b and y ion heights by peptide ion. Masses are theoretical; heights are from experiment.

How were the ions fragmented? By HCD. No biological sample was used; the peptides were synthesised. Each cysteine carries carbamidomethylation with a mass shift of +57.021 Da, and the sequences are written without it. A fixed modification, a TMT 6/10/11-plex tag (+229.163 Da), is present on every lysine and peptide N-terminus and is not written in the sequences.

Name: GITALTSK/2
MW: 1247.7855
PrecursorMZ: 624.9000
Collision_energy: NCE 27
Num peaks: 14
287.192 330 b1
376.276 400 y1
400.276 999 b2
463.308 460 y2
501.323 500 b3
564.355 839 y3
572.361 699 b4
677.440 559 y4
685.445 679 b5
748.477 420 y5
786.492 340 b6
849.524 809 y6
873.524 110 b7
962.608 110 y7

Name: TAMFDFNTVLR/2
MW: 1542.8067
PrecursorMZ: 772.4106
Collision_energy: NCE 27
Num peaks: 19
175.119 430 y1
288.203 50 y2
331.218 340 b1
387.271 40 y3
402.255 220 b2
488.319 20 y4
533.295 190 b3
680.364 80 b4
749.430 999 y6
795.391 919 b5
864.457 70 y7
942.459 30 b6
1011.526 80 y8
1056.502 40 b7
1142.566 80 y9
1157.550 40 b8
1213.603 140 y10
1256.618 80 b9
1369.702 80 b10

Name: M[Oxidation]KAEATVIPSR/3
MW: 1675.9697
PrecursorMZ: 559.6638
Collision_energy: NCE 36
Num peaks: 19
175.119 777 y1
262.151 19 y2
359.204 314 y3
367.735 37 b2++
377.206 37 b1
403.254 37 b3++
467.775 130 b4++
472.288 148 y4
503.294 74 b5++
553.818 296 b6++
571.356 999 y5
603.352 370 b7++
650.893 462 y10++
659.894 204 b8++
672.404 148 y6
743.441 333 y7
751.936 55 b10++
872.484 92 y8
943.521 166 y9

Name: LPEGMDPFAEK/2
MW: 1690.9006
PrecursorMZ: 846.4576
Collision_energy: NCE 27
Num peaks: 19
343.254 999 b1
376.276 180 y1
440.307 20 b2
505.318 80 y2
569.350 110 b3
576.355 60 y3
626.371 20 b4
675.334 280 y10++
723.424 20 y4
757.412 50 b5
820.477 899 y5
872.439 669 b6
935.504 50 y6
1066.544 20 y7
1116.560 10 b8
1123.566 70 y8
1187.597 20 b9
1316.639 40 b10
1349.661 370 y10

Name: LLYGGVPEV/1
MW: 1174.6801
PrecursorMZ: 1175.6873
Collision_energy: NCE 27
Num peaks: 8
343.254 50 b1
344.182 60 y3
456.338 100 b2
619.402 120 b3
676.423 50 b4
733.445 180 b5
832.513 999 b6
1058.608 60 b8

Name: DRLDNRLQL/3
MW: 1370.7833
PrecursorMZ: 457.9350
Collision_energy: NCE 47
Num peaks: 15
132.102 250 y1
251.153 460 b2++
260.160 100 y2
307.695 40 b3++
345.197 460 b1
365.208 999 b4++
422.230 270 b5++
501.298 40 b2
529.346 30 y4
556.822 40 b7++
643.389 160 y5
729.409 50 b4
758.416 110 y6
843.452 160 b5
871.500 30 y7

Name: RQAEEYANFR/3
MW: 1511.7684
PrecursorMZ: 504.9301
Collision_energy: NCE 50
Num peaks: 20
175.119 999 y1
193.639 300 b1++
257.669 150 b2++
293.187 100 b3++
322.187 225 y2
357.708 549 b4++
386.271 624 b1
422.230 824 b5++
436.230 200 y3
503.761 125 b6++
507.267 425 y4
514.330 50 b2
585.367 50 b3
670.331 225 y5
714.410 175 b4
799.373 125 y6
843.452 275 b5
928.416 50 y7
999.453 50 y8
1006.516 50 b6

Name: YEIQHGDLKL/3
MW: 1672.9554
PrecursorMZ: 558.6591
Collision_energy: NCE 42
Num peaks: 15
393.234 190 b1
450.742 50 b5++
456.279 100 y6++
479.253 50 b6++
489.360 270 y2
522.276 999 b2
536.767 170 b7++
593.309 10 b8++
602.444 260 y3
635.360 450 b3
717.471 100 y4
763.419 360 b4
774.492 330 y5
911.551 60 y6
1072.526 10 b7

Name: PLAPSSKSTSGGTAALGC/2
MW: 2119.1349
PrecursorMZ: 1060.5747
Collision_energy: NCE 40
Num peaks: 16
179.048 180 y1
236.070 200 y2
327.223 60 b1
349.154 50 y3
440.307 999 b2
511.344 849 b3
664.403 50 b9++
695.429 60 b5
707.919 60 b10++
736.430 80 b11++
764.940 150 b12++
782.461 40 b6
815.464 470 b13++
850.983 370 b14++
886.501 260 b15++
943.043 40 b16++